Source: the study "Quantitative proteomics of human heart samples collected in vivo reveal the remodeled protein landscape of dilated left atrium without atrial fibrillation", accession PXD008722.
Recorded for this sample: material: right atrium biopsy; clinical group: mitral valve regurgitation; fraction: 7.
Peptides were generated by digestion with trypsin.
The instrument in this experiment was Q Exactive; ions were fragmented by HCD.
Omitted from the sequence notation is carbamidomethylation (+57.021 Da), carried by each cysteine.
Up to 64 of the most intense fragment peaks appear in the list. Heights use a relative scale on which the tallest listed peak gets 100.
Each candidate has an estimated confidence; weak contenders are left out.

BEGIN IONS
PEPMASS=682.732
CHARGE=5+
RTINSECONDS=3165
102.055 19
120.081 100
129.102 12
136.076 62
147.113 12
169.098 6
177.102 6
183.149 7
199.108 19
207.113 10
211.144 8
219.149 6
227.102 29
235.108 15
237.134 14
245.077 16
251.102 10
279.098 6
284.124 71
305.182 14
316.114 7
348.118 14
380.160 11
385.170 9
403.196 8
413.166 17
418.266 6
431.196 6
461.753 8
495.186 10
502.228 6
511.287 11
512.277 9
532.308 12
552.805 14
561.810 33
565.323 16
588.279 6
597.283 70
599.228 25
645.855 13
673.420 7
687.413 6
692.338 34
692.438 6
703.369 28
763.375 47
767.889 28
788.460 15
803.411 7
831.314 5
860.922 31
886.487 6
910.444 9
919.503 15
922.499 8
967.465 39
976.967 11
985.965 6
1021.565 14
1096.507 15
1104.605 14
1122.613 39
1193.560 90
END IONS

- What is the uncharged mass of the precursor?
  A neutral mass of 3408.624 Da follows from (m/z − 1.00728) × 5.

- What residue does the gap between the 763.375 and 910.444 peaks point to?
  The spacing of 147.069 matches phenylalanine (F), whose residue mass is 147.068.

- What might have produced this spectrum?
  1. VHKLTIDDVTPADEADYSFVPEGFACNLSAK, probability 99%

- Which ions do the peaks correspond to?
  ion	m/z
imm. E	102.06
imm. F	120.08
y1-H2O	129.10
imm. Y	136.08
y1	147.11
int PA	169.10
int TP	199.11
int SF-CO	207.11
int PE	227.10
int SF	235.11
b2	237.13
int DE	245.08
int YS	251.10
int DY	279.10
int PAD	284.12
y3	305.18
int ADE	316.11
int TPAD	385.17
int PADE	413.17
y4	418.27
b8 2+	461.75
int PEGFA	502.23
b9 2+	511.29
y5	532.31
b10-H2O 2+	552.81
b10 2+	561.81
y11-H2O 2+	588.28
y11 2+	597.28
int PADEAD	599.23
b12 2+	645.86
y6	692.34
b6	692.44
b13 2+	703.37
y7	763.38
b14 2+	767.89
b15 2+	803.41
b16 2+	860.92
y8	910.44
b8	922.50
y9	967.47
b18-H2O 2+	976.97
b18 2+	985.97
b9	1021.57
y10	1096.51
b10-H2O	1104.61
b10	1122.61
y11	1193.56

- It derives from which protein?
  Myosin-binding protein C, cardiac-type (MYBPC3, Q14896), residues 598 to 628.